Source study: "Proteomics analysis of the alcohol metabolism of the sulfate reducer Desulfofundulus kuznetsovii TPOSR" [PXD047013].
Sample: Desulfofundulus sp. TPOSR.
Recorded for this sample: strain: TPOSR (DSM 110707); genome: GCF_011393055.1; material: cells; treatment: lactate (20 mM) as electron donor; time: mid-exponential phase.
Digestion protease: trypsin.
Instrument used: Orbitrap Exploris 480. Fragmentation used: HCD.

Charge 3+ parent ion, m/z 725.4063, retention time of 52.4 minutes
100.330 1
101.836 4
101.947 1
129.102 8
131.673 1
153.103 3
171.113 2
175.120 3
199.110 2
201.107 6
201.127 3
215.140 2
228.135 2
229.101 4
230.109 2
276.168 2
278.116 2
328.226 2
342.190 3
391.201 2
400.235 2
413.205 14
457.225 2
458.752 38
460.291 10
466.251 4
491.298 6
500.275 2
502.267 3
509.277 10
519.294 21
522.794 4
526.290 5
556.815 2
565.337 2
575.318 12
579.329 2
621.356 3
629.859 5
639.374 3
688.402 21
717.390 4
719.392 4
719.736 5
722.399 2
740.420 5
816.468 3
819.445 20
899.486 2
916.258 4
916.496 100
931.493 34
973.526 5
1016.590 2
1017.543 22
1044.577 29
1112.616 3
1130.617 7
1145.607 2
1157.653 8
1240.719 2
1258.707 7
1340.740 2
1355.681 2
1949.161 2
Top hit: KYNIPTVDILTPMLDALTR
Confidence in the match: near certain, 99%
Could also be: none
Elemental formula: C98H164N24O29S; Cleavages seen: 13 of 18; From protein: Putative pyruvate, phosphate dikinase regulatory protein (SAMN02745219_00018, A0A1M6A5T5); Stretches of unproven order: K1-I4, P5-T6, A16-L17
Annotated peaks:
y8+ 916.496
y8++ 458.752
b8+ 931.493
b9+ 1044.577
y9+ 1017.543
b4+ 519.294
y6+ 688.402
y7+ 819.445
int PTVD 413.205
y5+ 575.318
y4+ 460.291
y9++ 509.277
b10+ 1157.653
y10+ 1130.617
b11+ 1258.707
int PM-CO 201.107
a4+ 491.298
int PTVDI 526.290
precursor-NH3+++ 719.736
b11++ 629.859
b9++ 522.794
int PM 229.101
precursor-H2O+++ 719.392
b8++ 466.251
b6+ 717.390
b7+ 816.468
int PTVDIL 639.374
y1+ 175.120
y10-H2O+ 1112.616
b4-NH3+ 502.267
int PT-CO 171.113
int ILT 328.226
y10-H2O++ 556.815
int YNI 391.201
int YN 278.116
y12-H2O+ 1340.740
int LT 215.140
y9-H2O++ 500.275
b10++ 579.329
int PT 199.110
int NI 228.135
y2+ 276.168